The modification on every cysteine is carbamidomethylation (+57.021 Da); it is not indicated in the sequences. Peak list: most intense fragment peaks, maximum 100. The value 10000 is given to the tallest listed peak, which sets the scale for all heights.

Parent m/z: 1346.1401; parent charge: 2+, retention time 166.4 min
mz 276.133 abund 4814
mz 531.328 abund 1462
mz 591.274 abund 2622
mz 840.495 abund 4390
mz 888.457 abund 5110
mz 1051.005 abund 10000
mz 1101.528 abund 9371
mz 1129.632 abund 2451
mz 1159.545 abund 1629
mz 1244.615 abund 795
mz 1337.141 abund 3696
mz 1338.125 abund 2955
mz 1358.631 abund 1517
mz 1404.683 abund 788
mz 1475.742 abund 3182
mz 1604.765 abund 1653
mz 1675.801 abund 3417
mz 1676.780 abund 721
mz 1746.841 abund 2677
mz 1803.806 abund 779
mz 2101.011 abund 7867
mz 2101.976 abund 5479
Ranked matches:
  GFAVDTPEQAAEACDKIGGNEWVVK (confidence 0.90)
Modifications: only the fixed ones
Intensity explained: 77%
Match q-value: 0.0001
Taxon: Pseudomonas putida
Order not fixed by the main ion series: G1-A3, V4-D5, P7-Q9, C14-D15, K16-I17, G18-E21, W22-K25
Fragment matches: b3 = 276.133, y4 = 531.328, b6 = 591.274, y8 = 888.457, y19++ = 1051.005, y20++ = 1101.528, y10 = 1129.632, prec-H2O++ = 1337.141, y12 = 1404.683, y13 = 1475.742, y14 = 1604.765, y15 = 1675.801, y16 = 1746.841, b17 = 1803.806, y19 = 2101.011

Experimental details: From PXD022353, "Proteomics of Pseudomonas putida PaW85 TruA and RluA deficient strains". This sample is of Pseudomonas putida KT2440 origin. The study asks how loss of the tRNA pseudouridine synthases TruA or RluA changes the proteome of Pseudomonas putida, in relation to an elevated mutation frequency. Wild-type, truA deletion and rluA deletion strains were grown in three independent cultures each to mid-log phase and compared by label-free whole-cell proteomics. The sample: strain: PaW85 (KT2440 isogenic); material: whole cells; genotype: truA deletion; medium: M9 glucose + casamino acids; time: mid-log phase. Proteolysis: trypsin. Acquisition was done on LTQ Orbitrap XL.